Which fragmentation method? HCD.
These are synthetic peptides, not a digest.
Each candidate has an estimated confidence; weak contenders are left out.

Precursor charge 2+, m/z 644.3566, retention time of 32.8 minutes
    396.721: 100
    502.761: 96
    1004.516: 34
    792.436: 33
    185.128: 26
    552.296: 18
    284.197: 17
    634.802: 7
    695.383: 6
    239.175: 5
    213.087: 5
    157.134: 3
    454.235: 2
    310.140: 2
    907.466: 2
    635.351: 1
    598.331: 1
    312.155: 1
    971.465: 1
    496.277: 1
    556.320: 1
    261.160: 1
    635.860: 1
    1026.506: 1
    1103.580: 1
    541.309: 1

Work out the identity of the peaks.
- y5, 541.309
- y6, 598.331
- y7, 695.383
- y8, 792.436
- y8++, 396.721
- y9, 907.466
- y9++, 454.235
- y10, 1004.516
- y10++, 502.761
- y11, 1103.580
- y11++, 552.296
- b2, 185.128
- b3, 284.197
- b5, 496.277
- a2, 157.134
- prec-H2O++, 635.351
- PD internal, 213.087
- PDP internal, 310.140
- VPD internal, 312.155

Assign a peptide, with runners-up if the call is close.
ALVPDPPGPPTAR
Probability correct: 99%

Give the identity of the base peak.
The ion y8++ gives the peak at m/z 396.721; it corresponds to the last 8 residues (PPGPPTAR), charge 2+.